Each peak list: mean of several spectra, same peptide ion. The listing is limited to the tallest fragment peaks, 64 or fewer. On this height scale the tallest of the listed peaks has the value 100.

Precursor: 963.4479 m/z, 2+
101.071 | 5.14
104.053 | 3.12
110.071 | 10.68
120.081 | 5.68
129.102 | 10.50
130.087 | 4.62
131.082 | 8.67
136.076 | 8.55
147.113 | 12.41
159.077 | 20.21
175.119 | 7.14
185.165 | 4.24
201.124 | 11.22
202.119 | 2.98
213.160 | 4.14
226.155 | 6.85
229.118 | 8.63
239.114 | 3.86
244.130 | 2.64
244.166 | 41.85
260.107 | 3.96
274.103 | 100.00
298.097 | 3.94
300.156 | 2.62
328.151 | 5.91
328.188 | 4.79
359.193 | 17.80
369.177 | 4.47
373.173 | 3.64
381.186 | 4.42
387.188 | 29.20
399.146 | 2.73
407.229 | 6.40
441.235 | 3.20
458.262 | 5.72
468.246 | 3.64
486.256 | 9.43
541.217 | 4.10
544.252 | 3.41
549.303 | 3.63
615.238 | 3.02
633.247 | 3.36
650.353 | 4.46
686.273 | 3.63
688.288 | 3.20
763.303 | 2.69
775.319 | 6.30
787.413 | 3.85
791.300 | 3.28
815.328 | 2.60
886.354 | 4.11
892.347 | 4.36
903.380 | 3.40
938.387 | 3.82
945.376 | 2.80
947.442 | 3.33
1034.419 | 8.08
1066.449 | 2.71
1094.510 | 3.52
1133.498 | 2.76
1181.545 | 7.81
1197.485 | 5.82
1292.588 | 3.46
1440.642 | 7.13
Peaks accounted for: 147.11 [y1+], 244.17 [y2+], 407.23 [y3+], 549.30 [y5+], 650.35 [y6+], 787.41 [y7+], 947.44 [y8+], 1094.51 [y9+], 1181.55 [y10+], 1440.64 [y12+], 159.08 [b2+], 274.10 [b3+], 387.19 [b4+], 486.26 [b5+], 129.10 [y1-H2O+], 130.09 [y1-NH3+], 226.16 [y2-H2O+], 369.18 [b4-H2O+], 468.25 [b5-H2O+], 131.08 [a2+], 359.19 [a4+], 458.26 [a5+], 185.17 [internal LV-CO], 201.12 [internal DL-CO], 213.16 [internal LV], 229.12 [internal DL], 239.11 [internal HT], 244.13 [internal TAA], 260.11 [internal MQ], 298.10 [internal C[Carbamidomethyl]H], 300.16 [internal ADL], 328.19 [internal DLV], 381.19 [internal HTAA], 399.15 [internal C[Carbamidomethyl]HT], 101.07 [immonium Q], 104.05 [immonium M], 110.07 [immonium H], 120.08 [immonium F], 136.08 [immonium Y]
Peptide call: SADLVMQSFC[Carbamidomethyl]HTAAYPK (confident)
Modified residues: carbamidomethylation on C10; Formula: C84H128N22O26S2; Calculated monoisotopic mass: 1924.8812 Da; Protein match: Aconitate hydratase B (acnB, P36683); Position in protein: 434-450; Order taken from the database: S1-A2, M6-Q7

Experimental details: The material is from Escherichia coli. Which fragmentation method? HCD.